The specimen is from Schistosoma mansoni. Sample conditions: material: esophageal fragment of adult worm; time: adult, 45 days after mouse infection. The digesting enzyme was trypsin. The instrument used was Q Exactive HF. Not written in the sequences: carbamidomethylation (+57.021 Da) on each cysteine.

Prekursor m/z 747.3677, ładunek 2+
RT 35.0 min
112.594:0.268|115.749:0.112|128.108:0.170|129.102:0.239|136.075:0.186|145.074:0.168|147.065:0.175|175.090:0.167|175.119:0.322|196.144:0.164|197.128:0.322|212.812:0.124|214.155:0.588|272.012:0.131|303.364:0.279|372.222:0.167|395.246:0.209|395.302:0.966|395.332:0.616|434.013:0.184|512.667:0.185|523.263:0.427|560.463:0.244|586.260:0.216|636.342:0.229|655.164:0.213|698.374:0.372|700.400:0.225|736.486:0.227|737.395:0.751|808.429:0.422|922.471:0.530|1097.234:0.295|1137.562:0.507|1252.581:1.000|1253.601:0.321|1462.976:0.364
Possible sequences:
  QIDSQNATLGYQR (firm, 99%)
Modifications: none; Cleavages seen: 8 of 12; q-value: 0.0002; Precursor neutral mass: 1492.721 Da; Residues whose order the peaks leave open: Q1-I2, S4-Q5, G10-Q12
Assigned peaks: 1252.581 y11, 737.395 y6, 214.155 a2, 922.471 y8, 1137.562 y10, 523.263 y4, 808.429 y7, 175.119 y1, 636.342 y5, 136.075 immonium Y